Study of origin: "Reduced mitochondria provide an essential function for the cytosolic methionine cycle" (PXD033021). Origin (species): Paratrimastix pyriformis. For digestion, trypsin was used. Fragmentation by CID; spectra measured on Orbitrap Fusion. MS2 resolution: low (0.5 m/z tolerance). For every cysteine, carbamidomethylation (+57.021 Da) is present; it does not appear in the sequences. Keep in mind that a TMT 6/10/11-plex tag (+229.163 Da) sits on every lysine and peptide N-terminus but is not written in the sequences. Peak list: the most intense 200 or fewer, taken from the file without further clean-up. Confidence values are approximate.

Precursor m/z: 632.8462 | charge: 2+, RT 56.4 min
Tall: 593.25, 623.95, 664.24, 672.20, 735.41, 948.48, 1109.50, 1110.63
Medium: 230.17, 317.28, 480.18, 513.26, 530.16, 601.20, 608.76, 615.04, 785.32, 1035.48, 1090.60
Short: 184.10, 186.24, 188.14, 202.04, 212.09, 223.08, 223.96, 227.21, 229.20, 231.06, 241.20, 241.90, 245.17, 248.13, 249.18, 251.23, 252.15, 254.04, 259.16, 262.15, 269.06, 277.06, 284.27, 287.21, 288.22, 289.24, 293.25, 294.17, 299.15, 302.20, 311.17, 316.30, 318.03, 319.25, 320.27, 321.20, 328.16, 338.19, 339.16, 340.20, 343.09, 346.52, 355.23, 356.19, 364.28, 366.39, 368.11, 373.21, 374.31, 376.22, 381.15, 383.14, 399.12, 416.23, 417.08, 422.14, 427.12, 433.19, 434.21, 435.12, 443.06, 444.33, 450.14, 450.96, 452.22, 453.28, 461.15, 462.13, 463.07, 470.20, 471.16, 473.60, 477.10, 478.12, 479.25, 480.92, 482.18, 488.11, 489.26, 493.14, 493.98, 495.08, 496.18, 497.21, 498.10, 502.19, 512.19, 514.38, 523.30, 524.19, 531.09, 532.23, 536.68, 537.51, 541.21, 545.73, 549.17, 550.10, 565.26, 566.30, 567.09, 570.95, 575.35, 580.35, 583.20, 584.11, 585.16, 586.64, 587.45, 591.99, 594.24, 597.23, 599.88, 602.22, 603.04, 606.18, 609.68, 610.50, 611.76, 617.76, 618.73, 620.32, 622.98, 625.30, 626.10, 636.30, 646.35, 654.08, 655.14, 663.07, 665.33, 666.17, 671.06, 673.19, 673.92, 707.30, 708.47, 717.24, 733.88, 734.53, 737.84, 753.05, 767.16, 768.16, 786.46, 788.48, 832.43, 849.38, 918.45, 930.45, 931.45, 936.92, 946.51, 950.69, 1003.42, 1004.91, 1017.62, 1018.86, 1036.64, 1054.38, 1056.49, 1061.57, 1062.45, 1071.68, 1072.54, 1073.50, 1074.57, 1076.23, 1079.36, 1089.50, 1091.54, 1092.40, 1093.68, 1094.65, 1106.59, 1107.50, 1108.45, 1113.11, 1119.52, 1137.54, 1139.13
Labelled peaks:
319.25  y(3) +GSR
530.16  y(5) +PN
601.20  y(6) +A
672.20  y(7) +A
785.32  y(8) +L
948.48  y(9) +Y
317.28  b(1) +S
480.18  b(2) +Y
593.25  b(3) +L
664.24  b(4) +A
735.41  b(5) +A
946.51  b(7) +PN
1003.42  b(8) +G
1090.60  b(9) +S
302.20  y(3)-NH3
416.23  y(4)-NH3
513.26  y(5)-NH3
584.11  y(6)-NH3
462.13  b(2)-H2O
1072.54  b(9)-H2O
289.24  a(1)
452.22  a(2)
565.26  a(3)
707.30  a(5)
1062.45  a(9)
623.95  prec-H2O++
417.08  y(4)-NH3 iso1
463.07  b(2)-H2O iso1
514.38  y(5)-NH3 iso1
531.09  y(5) iso1
585.16  y(6)-NH3 iso1
594.24  b(3) iso1
602.22  y(6) iso1
665.33  b(4) iso1
673.19  y(7) iso1
786.46  y(8) iso1
1073.50  b(9)-H2O iso1
1091.54  b(9) iso1
Sequence: SYLAAPNGSR 99%
Monoisotopic mass: 1263.6774 Da; Error: +0.3 ppm; Intensity explained: 63%; Bonds covered: 8 of 9; Source protein: Beta-alanine synthase (PAPYR_7641, A0ABQ8UCJ0); Residues: 320-329; Protein's organism: Paratrimastix pyriformis; Termini: one end was not made by the enzyme